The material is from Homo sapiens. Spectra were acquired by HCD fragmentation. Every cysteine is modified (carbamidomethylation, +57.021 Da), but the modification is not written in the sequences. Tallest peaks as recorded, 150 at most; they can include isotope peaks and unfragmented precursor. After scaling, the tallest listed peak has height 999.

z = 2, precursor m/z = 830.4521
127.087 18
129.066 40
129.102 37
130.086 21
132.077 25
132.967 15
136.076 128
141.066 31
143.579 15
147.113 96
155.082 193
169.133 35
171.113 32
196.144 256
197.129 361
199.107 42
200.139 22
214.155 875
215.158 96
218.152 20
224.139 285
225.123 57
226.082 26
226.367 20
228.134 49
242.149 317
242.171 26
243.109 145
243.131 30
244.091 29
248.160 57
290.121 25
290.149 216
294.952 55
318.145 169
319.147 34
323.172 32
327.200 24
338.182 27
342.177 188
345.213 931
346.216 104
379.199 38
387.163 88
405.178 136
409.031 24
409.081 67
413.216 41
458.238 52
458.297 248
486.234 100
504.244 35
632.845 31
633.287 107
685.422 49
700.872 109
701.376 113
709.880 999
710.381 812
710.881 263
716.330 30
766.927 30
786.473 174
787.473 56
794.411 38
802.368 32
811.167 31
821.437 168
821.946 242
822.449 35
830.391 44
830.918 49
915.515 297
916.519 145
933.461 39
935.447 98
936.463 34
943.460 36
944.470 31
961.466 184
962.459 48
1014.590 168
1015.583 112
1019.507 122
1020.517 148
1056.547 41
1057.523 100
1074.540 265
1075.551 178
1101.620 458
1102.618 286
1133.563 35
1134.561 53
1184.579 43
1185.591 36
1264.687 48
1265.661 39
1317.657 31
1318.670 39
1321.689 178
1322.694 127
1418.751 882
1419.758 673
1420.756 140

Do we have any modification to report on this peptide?
No, there is none to report.

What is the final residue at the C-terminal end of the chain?
K = lysine.

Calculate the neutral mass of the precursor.
It is 1658.890 Da, since (m/z − 1.00728) × 2 gives that value.

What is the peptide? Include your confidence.
QLPGYSVETNILPTK
Confidence: 99%

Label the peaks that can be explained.
127.087	internal PG-CO
129.102	y1-H2O
130.086	y1-NH3
136.076	Y immonium
147.113	y1
155.082	internal PG
171.113	internal PT-CO
199.107	internal PT
200.139	internal NI-CO
214.155	a2
215.158	a2 isotope
224.139	b2-H2O
225.123	b2-NH3
228.134	internal NI
242.149	b2
248.160	y2
318.145	internal PGY
319.147	internal PGY isotope
327.200	y3-H2O
345.213	y3
346.216	y3 isotope
379.199	b4-NH3
405.178	internal PGYS
458.297	y4
504.244	internal PGYSV
632.845	y11 2+
633.287	internal PGYSVE
685.422	y6
700.872	y13-H2O 2+
701.376	y13-NH3 2+
709.880	y13 2+
710.381	y13 2+ isotope
710.881	y13 2+ 2nd isotope
786.473	y7
787.473	y7 isotope
821.437	precursor-H2O 2+
821.946	precursor-NH3 2+
822.449	precursor-NH3 2+ isotope
915.515	y8
916.519	y8 isotope
1014.590	y9
1101.620	y10
1102.618	y10 isotope
1184.579	b11-H2O
1185.591	b11-H2O isotope
1264.687	y11
1321.689	y12
1322.694	y12 isotope
1418.751	y13
1419.758	y13 isotope
1420.756	y13 2nd isotope